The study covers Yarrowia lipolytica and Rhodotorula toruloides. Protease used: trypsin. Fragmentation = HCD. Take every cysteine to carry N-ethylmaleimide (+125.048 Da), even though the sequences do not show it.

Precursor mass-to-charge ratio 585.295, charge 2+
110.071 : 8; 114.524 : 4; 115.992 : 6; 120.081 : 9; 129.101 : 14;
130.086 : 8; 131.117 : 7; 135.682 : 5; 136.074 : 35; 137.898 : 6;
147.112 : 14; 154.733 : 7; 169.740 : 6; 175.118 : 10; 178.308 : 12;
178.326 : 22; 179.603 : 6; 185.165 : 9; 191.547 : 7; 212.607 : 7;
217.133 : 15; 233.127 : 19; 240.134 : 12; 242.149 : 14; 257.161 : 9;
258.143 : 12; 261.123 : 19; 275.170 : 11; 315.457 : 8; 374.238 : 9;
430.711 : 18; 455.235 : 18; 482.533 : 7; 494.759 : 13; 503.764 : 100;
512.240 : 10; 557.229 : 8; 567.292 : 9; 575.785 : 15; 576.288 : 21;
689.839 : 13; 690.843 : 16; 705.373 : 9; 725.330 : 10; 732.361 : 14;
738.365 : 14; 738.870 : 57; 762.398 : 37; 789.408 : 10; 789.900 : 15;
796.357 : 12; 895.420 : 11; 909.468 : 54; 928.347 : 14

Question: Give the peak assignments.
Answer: 147.11 = y1 +K, 275.17 = y2 +Q, 374.24 = y3 +V, 705.37 = y6 +GHH, 762.40 = y7 +G, 909.47 = y8 +F, 455.24 = y8²⁺, 503.76 = y9²⁺ +P, 261.12 = b2 +YP, 796.36 = b7, 895.42 = b8 +V, 512.24 = b9²⁺ +Q, 129.10 = y1-H2O, 130.09 = y1-NH3, 257.16 = y2-H2O, 258.14 = y2-NH3, 233.13 = a2, 576.29 = prec-H2O²⁺, 110.07 = H immonium, 120.08 = F immonium, 136.07 = Y immonium

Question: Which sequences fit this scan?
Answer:
1. YPFGGHHVQK (almost certain)